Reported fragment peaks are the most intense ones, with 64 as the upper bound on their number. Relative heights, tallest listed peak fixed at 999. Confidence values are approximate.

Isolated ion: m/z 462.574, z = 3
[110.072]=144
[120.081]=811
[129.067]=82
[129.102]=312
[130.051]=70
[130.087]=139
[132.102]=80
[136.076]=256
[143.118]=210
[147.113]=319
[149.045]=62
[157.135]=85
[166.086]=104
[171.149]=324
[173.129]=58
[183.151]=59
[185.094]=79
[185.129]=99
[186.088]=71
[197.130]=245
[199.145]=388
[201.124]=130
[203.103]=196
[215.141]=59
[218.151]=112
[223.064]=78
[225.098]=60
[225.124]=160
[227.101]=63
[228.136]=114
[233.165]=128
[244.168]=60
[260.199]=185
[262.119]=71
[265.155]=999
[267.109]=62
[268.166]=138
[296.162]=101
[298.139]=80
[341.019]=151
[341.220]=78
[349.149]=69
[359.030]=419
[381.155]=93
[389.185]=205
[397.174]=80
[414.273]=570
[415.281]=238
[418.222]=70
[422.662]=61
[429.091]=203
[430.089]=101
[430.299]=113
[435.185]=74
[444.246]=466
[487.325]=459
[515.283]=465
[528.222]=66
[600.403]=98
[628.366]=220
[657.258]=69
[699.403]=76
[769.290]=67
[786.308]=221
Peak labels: 110.072 (H immonium), 120.081 (F immonium), 129.102 (y_1-H2O+), 130.087 (y_1-NH3+), 147.113 (y_1+), 228.136 (int LGG), 244.168 (y_5++), 260.199 (y_2+), 341.220 (int LGGI), 381.155 (b_3+), 430.299 (y_4+), 487.325 (y_5+), 528.222 (b_4+), 600.403 (y_6+), 657.258 (b_5+), 769.290 (b_6-NH3+), 786.308 (b_6+)
Peptide: NEHFEELGGILK
Assignment confidence: 99%
Alternatives: nothing close
PTMs: none | Calculated monoisotopic mass: 1384.6987 Da | Source protein: Importin-5 (kpnb3, B8JHR9) | Species: Danio rerio | Cleavage: one end was not made by the enzyme

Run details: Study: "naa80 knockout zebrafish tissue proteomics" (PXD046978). Organism of origin: Danio rerio. Sample conditions: material: gut; genotype: wild type. The protease used was trypsin. Recorded with HCD fragmentation (instrument: Orbitrap Exploris 480).